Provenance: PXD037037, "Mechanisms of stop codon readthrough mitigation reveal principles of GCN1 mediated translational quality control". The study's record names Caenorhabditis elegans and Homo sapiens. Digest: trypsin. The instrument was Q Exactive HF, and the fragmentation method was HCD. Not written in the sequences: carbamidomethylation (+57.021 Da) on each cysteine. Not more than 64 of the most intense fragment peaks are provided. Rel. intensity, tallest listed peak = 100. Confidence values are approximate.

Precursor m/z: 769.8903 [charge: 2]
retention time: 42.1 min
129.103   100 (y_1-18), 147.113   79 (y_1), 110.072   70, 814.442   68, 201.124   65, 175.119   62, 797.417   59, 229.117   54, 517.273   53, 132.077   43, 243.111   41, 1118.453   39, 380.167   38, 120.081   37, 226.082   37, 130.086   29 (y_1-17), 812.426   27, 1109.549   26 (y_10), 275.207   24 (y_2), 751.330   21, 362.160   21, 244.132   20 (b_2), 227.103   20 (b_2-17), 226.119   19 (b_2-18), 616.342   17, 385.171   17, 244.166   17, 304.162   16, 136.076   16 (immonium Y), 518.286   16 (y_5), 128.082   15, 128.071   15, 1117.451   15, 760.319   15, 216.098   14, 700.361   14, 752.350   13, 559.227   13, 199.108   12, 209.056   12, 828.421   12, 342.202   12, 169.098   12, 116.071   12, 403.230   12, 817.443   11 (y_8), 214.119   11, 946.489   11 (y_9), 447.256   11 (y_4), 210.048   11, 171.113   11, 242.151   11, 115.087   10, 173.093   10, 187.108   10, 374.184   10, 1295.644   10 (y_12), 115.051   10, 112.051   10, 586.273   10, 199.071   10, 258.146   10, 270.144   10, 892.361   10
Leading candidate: KDSVYEDLAAGDKK
Assignment confidence: almost certain
Theoretical neutral mass: 1537.7624 Da; Precursor mass error: +2.4 ppm; Explained intensity: 25%; Bond coverage: 8 of 13; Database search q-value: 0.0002; Order not shown by the fragments: K1-D2, S3-V4, D7-A9, G11-D12